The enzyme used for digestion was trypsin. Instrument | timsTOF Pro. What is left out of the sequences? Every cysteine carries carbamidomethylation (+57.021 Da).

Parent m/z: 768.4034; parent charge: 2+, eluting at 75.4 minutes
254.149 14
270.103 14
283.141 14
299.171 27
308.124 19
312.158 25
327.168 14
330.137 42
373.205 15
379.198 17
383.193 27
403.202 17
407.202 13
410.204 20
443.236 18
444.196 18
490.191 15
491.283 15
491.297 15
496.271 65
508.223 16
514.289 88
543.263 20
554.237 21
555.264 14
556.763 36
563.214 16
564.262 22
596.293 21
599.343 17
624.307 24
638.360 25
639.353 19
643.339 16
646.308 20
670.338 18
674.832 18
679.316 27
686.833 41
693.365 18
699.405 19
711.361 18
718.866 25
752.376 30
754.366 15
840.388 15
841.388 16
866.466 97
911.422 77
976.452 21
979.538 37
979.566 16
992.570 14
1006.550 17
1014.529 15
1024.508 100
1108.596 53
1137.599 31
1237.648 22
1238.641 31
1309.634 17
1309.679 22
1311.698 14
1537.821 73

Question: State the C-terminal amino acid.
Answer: That is lysine (K).

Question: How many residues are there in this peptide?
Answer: The peptide is 14 residues long.

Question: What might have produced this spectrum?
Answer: VQAEELVEFSSGIK
Chance of being right: 99%

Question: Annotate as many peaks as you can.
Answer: y8+ (866.466) | y10+ (1108.596) | y9+ (979.538) | b7-NH3+ (752.376) | b3+ (299.171) | y13++ (718.866) | y6+ (638.360) | y11+ (1237.648) | b4-H2O+ (410.204) | b6+ (670.338) | y5+ (491.283)

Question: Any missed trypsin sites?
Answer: No, none.

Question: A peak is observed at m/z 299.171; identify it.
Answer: The ion b3+ accounts for m/z 299.171: the first 3 residues (VQA), charge 1+.

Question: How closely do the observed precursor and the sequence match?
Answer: Theory gives m/z 768.4012; the error is then +2.8 ppm.

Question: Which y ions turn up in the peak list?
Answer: y5, y6, y8, y9, y10, y11 and y13.